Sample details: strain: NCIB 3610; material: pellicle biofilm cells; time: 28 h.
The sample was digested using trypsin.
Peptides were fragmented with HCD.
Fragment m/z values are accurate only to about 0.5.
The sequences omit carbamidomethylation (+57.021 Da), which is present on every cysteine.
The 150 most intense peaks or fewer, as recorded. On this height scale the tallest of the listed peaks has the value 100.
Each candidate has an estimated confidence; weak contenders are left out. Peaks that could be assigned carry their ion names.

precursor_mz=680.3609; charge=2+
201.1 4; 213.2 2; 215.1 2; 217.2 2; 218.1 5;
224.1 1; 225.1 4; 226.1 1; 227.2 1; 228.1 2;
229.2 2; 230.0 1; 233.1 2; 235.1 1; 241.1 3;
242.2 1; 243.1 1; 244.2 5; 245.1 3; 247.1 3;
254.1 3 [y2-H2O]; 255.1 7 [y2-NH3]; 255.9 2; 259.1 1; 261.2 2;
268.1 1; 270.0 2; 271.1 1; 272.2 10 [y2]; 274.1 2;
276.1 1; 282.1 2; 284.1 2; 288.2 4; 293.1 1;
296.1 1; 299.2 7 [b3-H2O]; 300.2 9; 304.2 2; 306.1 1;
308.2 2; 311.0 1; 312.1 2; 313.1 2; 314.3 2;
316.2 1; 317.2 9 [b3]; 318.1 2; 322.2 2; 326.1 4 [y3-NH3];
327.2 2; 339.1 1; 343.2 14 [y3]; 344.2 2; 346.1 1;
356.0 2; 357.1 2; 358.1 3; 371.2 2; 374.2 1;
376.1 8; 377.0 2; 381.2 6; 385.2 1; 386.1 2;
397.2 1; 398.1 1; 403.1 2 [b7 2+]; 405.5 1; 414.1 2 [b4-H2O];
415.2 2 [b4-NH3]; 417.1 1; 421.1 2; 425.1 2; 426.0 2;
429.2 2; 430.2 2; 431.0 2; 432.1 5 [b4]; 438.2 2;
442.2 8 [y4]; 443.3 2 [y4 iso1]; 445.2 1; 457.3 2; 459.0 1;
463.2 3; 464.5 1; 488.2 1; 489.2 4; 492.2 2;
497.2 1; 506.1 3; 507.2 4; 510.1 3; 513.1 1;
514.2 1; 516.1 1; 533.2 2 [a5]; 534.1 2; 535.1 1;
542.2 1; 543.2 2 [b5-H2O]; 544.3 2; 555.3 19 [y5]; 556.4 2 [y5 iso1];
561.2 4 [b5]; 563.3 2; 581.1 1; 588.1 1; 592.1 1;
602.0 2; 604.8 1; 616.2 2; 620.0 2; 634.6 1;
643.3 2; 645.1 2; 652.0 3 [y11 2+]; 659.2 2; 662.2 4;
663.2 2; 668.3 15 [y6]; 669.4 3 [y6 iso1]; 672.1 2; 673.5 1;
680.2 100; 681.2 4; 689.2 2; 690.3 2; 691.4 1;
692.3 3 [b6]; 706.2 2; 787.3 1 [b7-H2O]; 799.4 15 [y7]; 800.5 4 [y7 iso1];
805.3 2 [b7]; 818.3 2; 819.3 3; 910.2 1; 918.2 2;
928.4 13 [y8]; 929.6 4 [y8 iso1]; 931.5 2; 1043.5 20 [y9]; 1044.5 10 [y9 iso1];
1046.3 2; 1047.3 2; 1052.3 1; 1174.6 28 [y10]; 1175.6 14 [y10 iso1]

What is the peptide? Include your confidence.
{"GKMDEMILVAPR": "almost certain, 99%"}